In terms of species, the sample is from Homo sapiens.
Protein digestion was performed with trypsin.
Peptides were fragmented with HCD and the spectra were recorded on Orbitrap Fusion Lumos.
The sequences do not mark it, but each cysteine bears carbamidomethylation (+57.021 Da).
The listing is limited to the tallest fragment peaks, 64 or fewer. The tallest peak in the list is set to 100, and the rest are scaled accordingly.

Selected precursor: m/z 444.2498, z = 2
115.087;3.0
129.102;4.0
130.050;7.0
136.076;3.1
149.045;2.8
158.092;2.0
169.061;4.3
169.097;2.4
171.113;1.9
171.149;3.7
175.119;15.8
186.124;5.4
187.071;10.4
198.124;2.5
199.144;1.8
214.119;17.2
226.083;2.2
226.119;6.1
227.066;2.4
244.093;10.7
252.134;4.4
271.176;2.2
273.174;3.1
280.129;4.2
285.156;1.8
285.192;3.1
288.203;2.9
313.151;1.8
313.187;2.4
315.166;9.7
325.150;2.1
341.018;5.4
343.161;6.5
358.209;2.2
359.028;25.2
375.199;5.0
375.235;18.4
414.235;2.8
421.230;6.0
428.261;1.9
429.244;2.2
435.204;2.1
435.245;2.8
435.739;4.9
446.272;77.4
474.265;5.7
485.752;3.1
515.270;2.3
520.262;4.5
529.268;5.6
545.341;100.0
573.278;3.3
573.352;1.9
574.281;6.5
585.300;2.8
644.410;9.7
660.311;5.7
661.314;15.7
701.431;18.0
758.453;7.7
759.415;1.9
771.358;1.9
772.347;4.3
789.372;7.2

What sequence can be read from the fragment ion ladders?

The precursor sits at m/z 444.2498 with charge 2+, so the neutral mass is 886.485 Da.

y series (read from the C-terminus; start 19.018, water plus a proton):
y1 175.119: +156.101 = R
y2 288.203: +113.084 = L/I
y3 375.235: +87.032 = S
y4 446.272: +71.037 = A
y5 545.341: +99.069 = V
y6 644.410: +99.069 = V
y7 701.431: +57.021 = G
y8 758.453: +57.022 = G
Intact peptide (MH+) less the final y ion: 129.04 = tentatively E

b series read N-terminus first; origin at a proton (1.007):
b ion 187.071: +186.064 = a gap (could be W, or A + D, or E + G, in either order)
b ion 244.093: +57.022 = G
b ion 343.161: +99.068 = V

Combined: {129.04}GGVVASLR. These steps give only the mass of each gap. Leu and Ile weigh the same, so both are written L.

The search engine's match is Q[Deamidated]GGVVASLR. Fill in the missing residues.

Q[Deamidated] weighs 129.043, for the gap of 129.04.
Whole peptide: calculated 886.487 Da, measured 886.485.

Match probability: 99%
Peak labels: 158.092 = y1-NH3; 169.061 = b2-H2O; 171.113 = internal-VA; 171.149 = internal-VV-CO; 175.119 = y1; 187.071 = b2; 199.144 = internal-VV; 214.119 = internal-GGV; 226.083 = b3-H2O; 227.066 = b3-NH3; 244.093 = b3; 271.176 = y2-NH3; 273.174 = y5++; 288.203 = y2; 313.187 = internal-GGVV; 315.166 = a4; 325.150 = b4-H2O; 343.161 = b4; 358.209 = y3-NH3; 375.235 = y3; 428.261 = y4-H2O; 429.244 = y4-NH3; 435.245 = prec-H2O++; 435.739 = prec-NH3++; 446.272 = y4; 545.341 = y5; 644.410 = y6; 701.431 = y7; 758.453 = y8